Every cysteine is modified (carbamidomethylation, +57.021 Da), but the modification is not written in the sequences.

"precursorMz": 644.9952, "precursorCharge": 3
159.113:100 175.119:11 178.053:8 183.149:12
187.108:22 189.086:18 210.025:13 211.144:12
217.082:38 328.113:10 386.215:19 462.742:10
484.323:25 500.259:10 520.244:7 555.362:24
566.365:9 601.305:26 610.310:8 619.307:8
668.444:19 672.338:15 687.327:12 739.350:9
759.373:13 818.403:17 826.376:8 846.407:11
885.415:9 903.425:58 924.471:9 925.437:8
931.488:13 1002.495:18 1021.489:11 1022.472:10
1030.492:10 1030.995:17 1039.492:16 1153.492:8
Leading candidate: VSDFGLAQLVGSSATNPNR
Posterior probability: 0.99
Modifications: none
Formula: C82H133N25O29
Theoretical neutral mass: 1931.9701 Da
Mass error: -3.3 ppm
Intensity explained: 51%
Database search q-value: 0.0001
Stretches of unproven order: V1-S2, D3-L6, A7-Q8, P17-N18
Peak annotations: 175.119 = y1; 386.215 = y3; 500.259 = y4; 601.305 = y5; 672.338 = y6; 759.373 = y7; 846.407 = y8; 903.425 = y9; 1002.495 = y10; 187.108 = b2; 619.307 = b6; 818.403 = b8; 931.488 = b9; 885.415 = y9-18; 159.113 = a2
Probable second peptide in the scan: GNFKDTYPDDLLAPVLR [z=3] - 484.323 = y4; 555.362 = y5; 668.444 = y6; 826.376 = b7

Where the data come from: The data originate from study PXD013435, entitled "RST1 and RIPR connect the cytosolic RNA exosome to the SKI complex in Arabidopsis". The sample under study is from Arabidopsis thaliana. The proteins had been digested by trypsin. Spectra from Q Exactive.